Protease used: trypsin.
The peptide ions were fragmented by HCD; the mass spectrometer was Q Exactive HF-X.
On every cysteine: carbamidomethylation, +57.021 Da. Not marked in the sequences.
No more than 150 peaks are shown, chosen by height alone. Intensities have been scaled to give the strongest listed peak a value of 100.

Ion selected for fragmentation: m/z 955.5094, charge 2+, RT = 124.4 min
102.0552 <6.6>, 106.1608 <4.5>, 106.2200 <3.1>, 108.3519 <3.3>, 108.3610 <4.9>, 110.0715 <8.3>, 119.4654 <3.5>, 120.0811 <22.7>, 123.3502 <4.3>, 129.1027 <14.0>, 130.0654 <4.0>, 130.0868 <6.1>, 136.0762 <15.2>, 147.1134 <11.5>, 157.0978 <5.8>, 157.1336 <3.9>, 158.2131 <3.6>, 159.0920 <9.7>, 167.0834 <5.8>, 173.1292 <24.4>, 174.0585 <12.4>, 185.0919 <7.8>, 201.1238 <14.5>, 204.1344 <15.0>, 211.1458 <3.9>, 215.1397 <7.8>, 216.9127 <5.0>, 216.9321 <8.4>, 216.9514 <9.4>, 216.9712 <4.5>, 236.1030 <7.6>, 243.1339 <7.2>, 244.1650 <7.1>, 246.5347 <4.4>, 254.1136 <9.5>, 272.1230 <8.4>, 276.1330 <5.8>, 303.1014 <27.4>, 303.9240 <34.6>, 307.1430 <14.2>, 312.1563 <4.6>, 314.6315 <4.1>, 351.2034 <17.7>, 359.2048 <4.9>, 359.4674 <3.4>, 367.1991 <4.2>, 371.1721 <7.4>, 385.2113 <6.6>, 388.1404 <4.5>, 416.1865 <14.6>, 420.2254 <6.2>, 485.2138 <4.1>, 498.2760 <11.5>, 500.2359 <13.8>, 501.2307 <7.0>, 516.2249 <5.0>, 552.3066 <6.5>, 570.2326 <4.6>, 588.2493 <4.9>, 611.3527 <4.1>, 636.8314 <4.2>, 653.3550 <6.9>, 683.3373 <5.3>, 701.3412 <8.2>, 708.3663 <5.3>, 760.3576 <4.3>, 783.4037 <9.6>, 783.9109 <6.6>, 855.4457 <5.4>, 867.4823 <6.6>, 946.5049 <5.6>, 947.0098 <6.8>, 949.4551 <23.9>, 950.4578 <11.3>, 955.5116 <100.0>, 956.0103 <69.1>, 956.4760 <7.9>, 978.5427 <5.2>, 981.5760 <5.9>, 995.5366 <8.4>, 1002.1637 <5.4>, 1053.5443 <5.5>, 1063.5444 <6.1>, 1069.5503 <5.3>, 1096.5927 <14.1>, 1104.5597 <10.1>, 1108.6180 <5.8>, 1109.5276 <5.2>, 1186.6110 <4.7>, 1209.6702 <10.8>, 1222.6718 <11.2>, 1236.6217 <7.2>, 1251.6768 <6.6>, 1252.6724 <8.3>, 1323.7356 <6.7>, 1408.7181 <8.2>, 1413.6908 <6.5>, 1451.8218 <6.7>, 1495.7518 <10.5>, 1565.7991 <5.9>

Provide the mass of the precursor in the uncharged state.
M = (m/z − 1.00728) × 2 = 1909.004 Da.

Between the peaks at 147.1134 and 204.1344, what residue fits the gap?
A residue mass of 57.0215, that of glycine (G), matches the observed gap of 57.0210.

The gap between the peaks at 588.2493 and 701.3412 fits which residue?
Here the gap is 113.0919, a match for leucine or isoleucine (L/I) with its residue mass of 113.0841.

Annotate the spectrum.
147.11 y1, 204.13 y2, 351.20 y3, 498.28 y4, 611.35 y5, 981.58 y8, 1096.59 y9, 1209.67 y10, 1451.82 y12, 855.45 y14++, 201.12 b2, 588.25 b5, 701.34 b6, 129.10 y1-H2O, 130.09 y1-NH3, 312.16 b3-H2O, 570.23 b5-H2O, 683.34 b6-H2O, 173.13 a2, 946.50 prec-H2O++, 955.51 prec++, 102.06 imm E, 120.08 imm F, 947.01 prec-H2O++ isotope, 956.01 prec++ isotope

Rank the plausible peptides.
LSEEELLDKLEIFFGK
Match probability: 0.99
Alternative assignments: none